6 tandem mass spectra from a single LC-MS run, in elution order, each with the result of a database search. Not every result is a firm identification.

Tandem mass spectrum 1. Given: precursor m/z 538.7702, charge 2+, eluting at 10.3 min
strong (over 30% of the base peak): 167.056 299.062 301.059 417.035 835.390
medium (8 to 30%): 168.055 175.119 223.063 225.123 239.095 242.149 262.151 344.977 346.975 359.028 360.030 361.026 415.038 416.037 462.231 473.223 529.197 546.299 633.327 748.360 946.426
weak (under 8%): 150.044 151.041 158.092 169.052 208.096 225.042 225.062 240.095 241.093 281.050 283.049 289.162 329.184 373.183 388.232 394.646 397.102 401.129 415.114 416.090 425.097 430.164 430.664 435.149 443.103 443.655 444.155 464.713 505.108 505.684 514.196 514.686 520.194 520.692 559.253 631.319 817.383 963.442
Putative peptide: LQSDSGTVNR (prob. 0.99)
Elemental formula: C42H73N15O18
Matched intensity: 29%
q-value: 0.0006
Fragment ions: {"158.092": "y1-NH3", "175.119": "y1", "225.123": "b2-NH3", "242.149": "b2", "289.162": "y2", "329.184": "b3", "388.232": "y3", "473.223": "y9-H2O^2", "546.299": "y5", "633.327": "y6", "748.360": "y7", "817.383": "y8-H2O", "835.390": "y8", "946.426": "y9-NH3", "963.442": "y9"}

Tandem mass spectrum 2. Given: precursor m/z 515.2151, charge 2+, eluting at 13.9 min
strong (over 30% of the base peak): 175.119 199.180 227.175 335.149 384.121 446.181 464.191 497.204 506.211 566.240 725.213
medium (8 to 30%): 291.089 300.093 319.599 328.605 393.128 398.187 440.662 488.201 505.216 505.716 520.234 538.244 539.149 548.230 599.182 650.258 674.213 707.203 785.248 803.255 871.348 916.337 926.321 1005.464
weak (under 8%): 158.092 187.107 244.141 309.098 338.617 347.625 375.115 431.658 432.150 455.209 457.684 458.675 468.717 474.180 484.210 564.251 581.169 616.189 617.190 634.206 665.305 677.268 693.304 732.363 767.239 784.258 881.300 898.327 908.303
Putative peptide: LLEGEEC(cam)R with an aluminium ion in place of three protons (+23.958 Da) (unlocalised) (prob. 0.90)
Fragment ions: {"158.092": "y1-NH3", "175.119": "y1", "199.180": "a2", "227.175": "b2", "300.093": "y4-H2O^2", "309.098": "y4^2", "328.605": "y5-H2O^2", "335.149": "y2", "393.128": "y6-H2O^2", "446.181": "y3-H2O", "458.675": "y7^2", "464.191": "y3", "506.211": "parent-H2O^2", "538.244": "a5", "548.230": "b5-H2O", "566.240": "b5", "599.182": "y4-H2O", "617.190": "y4", "674.213": "y5", "677.268": "b6-H2O", "785.248": "y6-H2O", "803.255": "y6", "898.327": "y7-H2O", "916.337": "y7"}

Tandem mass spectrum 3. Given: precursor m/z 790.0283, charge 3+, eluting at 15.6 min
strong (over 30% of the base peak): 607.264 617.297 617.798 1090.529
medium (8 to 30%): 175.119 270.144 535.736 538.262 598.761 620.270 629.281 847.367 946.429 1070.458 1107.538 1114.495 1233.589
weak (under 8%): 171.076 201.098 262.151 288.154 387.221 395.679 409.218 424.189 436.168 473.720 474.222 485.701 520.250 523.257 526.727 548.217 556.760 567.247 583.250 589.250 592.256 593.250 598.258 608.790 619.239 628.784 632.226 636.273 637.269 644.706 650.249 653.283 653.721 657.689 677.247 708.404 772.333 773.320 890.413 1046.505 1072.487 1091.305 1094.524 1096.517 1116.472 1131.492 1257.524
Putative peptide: AQVGGSEC(cam)GTELSISSTLDSPDR isolated at M+2 (prob. 0.35)
Fragment ions: {"175.119": "y1", "474.222": "y4", "589.250": "y5", "629.281": "b7", "890.413": "y8", "1090.529": "y10"}

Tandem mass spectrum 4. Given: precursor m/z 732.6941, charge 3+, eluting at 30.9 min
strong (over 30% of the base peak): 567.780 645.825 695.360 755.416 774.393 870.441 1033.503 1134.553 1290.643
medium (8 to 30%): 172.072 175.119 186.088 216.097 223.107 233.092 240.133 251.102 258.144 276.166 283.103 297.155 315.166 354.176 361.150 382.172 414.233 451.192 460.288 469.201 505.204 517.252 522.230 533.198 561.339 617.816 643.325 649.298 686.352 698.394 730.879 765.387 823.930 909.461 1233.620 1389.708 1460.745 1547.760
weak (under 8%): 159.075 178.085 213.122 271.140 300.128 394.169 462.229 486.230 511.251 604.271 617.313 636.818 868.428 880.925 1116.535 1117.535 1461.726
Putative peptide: none found

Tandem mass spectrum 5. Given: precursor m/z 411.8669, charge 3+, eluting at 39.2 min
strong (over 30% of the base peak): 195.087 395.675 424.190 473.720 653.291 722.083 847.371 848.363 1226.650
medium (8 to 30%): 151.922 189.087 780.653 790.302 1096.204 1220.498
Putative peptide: no confident match

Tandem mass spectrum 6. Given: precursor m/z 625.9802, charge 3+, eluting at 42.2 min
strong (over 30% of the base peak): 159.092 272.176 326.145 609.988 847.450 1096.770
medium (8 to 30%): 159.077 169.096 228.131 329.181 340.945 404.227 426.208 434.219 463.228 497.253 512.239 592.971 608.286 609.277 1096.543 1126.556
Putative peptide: not identified

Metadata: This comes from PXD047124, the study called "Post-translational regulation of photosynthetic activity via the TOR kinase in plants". Species: Nicotiana benthamiana. Sample details: material: leaf; treatment: biotin labelling; time: 2 h; extract: streptavidin enrichment of biotinylated proteins. Enzymatic digestion was performed using trypsin. The instrument was Q Exactive, and the fragmentation method was HCD.